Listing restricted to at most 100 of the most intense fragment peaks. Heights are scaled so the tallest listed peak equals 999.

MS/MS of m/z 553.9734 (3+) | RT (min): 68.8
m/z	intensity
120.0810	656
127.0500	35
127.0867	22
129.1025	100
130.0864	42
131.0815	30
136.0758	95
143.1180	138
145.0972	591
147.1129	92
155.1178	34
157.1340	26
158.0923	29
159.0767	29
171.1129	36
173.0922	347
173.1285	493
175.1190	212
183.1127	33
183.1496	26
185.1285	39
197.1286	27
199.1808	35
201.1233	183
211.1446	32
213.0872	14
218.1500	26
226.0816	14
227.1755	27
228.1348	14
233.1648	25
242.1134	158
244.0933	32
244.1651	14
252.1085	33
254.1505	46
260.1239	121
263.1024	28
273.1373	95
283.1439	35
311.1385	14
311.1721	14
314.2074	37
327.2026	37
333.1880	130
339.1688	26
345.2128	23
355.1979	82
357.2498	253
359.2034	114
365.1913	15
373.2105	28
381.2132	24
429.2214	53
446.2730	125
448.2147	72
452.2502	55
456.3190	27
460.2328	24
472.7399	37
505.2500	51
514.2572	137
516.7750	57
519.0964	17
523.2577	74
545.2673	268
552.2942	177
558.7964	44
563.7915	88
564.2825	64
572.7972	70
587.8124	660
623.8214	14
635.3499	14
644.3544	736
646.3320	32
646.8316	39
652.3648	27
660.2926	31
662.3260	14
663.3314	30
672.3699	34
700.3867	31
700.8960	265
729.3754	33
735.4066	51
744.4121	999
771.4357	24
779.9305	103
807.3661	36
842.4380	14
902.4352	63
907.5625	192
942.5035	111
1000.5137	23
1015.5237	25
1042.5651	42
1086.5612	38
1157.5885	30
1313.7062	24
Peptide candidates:
#1 TASLLAAISDRDSALR | firm
Modifications: none
Calculated mass: 1658.8951 Da
Precursor error: +1.9 ppm
Cleavages seen: 11 of 15
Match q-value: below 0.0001
Precursor neutral mass: 1658.898 Da
Assignments:
744.4121,y(14) 2+
644.3544,y(12) 2+
587.8124,y(11) 2+
145.0972,a(2)
173.1285,int SL-CO
173.0922,b(2)
700.8960,y(13) 2+
175.1190,y(1)
201.1233,int SL
552.2942,y(10) 2+
242.1134,b(3)-H2O
446.2730,y(4)
260.1239,b(3)
359.2034,y(6) 2+
779.9305,y(15) 2+
355.1979,b(4)-H2O
902.4352,y(8)-NH3
516.7750,y(9) 2+
735.4066,y(14)-H2O 2+
185.1285,int LA
1086.5612,y(10)-NH3
314.2074,int SLL
199.1808,int LL-CO
183.1127,int SL-H2O
1157.5885,y(11)-NH3
131.0815,int AS-CO
159.0767,int AS
158.0923,y(1)-NH3
373.2105,b(4)
227.1755,int LL
157.1340,int LA-CO
1015.5237,y(9)-NH3
460.2328,y(8) 2+
345.2128,a(4)
635.3499,y(12)-H2O 2+
Another precursor seems to contribute: HNLINHQSTVFLFDPDTGR [z=4] - b(2) 252.1085, y(3) 333.1880, b(3) 365.1913, y(4) 448.2147, y(5) 545.2673, y(6) 660.2926, b(6) 729.3754, y(7) 807.3661

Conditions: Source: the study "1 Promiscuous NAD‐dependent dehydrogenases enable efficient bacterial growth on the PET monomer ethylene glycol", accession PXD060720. The sample is from Paracoccus denitrificans SD1. The sample: material: cells. Enzymatic digestion was performed using trypsin. These are HCD spectra acquired on Orbitrap Exploris 480.